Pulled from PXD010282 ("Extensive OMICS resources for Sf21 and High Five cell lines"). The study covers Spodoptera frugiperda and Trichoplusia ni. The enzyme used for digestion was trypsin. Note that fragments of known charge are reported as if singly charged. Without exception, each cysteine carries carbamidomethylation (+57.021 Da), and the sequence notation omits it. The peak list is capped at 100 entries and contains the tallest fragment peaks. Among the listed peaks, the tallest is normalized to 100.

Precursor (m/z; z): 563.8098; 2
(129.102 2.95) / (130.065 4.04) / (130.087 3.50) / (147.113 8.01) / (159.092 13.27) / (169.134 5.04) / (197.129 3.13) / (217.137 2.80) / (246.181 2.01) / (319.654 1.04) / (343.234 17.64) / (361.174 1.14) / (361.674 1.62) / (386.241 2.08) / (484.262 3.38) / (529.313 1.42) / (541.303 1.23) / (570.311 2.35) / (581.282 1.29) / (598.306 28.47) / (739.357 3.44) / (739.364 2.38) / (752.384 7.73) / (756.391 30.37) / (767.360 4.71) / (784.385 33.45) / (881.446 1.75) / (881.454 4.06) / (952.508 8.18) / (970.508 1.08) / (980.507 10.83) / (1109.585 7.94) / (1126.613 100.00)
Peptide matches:
  RAAANNWPVK [almost certain, 99%]
Modified residues: none | Mass error: +0.6 ppm | Bond coverage: 6 of 9 | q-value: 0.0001 | Observed mass: 1125.605 Da
Explained peaks:
| m/z | ion |
|---|---|
| 147.113 | y1 |
| 246.181 | y2 |
| 343.234 | y3 |
| 529.313 | y4 |
| 970.508 | y9 |
| 484.262 | b5 |
| 598.306 | b6 |
| 784.385 | b7 |
| 881.446 | b8 |
| 980.507 | b9 |
| 129.102 | y1-H2O |
| 130.087 | y1-NH3 |
| 581.282 | b6-NH3 |
| 767.360 | b7-NH3 |
| 570.311 | a6 |
| 756.391 | a7 |
| 952.508 | a9 |
| 1126.613 | p |
| 169.134 | int(PV-CO) |
| 197.129 | int(PV) |
| 159.092 | imm(W) |